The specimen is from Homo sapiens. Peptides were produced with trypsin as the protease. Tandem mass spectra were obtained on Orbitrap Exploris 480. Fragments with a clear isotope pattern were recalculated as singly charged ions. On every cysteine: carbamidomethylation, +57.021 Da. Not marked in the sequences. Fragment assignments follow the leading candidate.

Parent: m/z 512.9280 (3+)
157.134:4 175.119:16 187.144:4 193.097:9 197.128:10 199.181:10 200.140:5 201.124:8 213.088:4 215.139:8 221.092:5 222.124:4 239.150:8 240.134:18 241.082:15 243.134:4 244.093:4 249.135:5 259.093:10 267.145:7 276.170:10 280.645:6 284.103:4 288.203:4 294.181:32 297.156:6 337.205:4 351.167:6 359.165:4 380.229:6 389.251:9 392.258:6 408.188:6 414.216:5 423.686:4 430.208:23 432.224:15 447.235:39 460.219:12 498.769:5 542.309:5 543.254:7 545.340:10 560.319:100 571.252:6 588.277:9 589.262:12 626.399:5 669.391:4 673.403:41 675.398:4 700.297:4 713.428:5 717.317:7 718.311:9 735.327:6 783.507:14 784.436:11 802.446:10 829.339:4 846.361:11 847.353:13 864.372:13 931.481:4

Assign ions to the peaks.
  294.181 y2
  447.235 y3
  560.319 y4
  673.403 y5
  337.205 y5^2+
  802.446 y6
  931.481 y7
  735.327 b6
  864.372 b7
  276.170 y2-H2O
  430.208 y3-NH3
  542.309 y4-H2O
  784.436 y6-H2O
  239.150 b2-H2O
  240.134 b2-NH3
  297.156 b3-NH3
  460.219 b4-NH3
  588.277 b5-H2O
  589.262 b5-NH3
  717.317 b6-H2O
  718.311 b6-NH3
  359.165 b6-H2O^2+
  846.361 b7-H2O
  847.353 b7-NH3
  423.686 b7-H2O^2+
  193.097 GY-CO internal
  215.139 EI-CO internal
  221.092 GY internal
  241.082 EE-H2O internal
  243.134 EI internal
  259.093 EE internal
  267.145 IH(+15.99) internal
  380.229 IIH(+15.99) internal
  414.216 IH(+15.99)F internal

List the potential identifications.
  QKGYEEEIIH(+15.99)FK [0.90]

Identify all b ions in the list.
b6 and b7.

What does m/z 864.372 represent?
It is b7 at m/z 864.372: the first 7 residues (QKGYEEE), charge 1+.

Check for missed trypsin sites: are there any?
It contains 1, located after K2.